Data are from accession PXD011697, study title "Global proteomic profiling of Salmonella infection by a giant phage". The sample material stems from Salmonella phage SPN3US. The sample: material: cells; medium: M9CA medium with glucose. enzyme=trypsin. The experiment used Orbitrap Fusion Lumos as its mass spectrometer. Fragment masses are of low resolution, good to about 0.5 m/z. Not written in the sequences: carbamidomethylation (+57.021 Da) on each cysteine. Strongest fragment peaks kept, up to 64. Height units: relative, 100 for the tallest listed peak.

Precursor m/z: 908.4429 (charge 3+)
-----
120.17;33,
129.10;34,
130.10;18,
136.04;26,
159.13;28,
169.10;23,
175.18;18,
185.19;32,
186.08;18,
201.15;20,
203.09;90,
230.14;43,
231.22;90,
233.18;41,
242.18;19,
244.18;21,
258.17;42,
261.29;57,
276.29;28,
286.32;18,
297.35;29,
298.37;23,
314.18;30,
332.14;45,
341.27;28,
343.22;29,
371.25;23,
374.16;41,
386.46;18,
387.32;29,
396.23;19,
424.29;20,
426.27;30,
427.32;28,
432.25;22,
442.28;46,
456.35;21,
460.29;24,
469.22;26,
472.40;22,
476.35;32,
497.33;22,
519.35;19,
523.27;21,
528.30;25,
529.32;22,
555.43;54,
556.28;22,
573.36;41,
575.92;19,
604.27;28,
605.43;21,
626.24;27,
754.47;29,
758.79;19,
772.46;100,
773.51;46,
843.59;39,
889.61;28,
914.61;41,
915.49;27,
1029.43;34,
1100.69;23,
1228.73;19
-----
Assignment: TETGALIM[Oxidation]IFDSAEGAADAAPAKAEEK (99%)
Modifications: oxidation on M8
Molecular formula: C116H187N29O44S
Precursor error: +2.2 ppm
Explained intensity: 48%
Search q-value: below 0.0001
Residues whose order the peaks leave open: T1-E2, G4-A5, I7-I9, F10-D11, S12-E14, G15-A16, P21-A22, A24-E25, E26-K27
Peak labels: 120.17 [imm F]; 129.10 [y1-H2O]; 203.09 [a2 or y3²⁺]; 231.22 [b2]; 276.29 [y2]; 314.18 [b3-H2O]; 332.14 [b3]; 371.25 [b4-H2O]; 432.25 [a5]; 442.28 [b5-H2O]; 460.29 [b5]; 476.35 [y4]; 573.36 [b6]; 604.27 [y5]; 754.47 [y7-H2O]; 758.79 [y16²⁺]; 772.46 [y7]; 773.51 [y7 isotope]; 843.59 [y8]; 889.61 [y18²⁺]; 914.61 [y9]; 915.49 [y9 isotope]; 1029.43 [y10]; 1100.69 [y11]; 1228.73 [y13]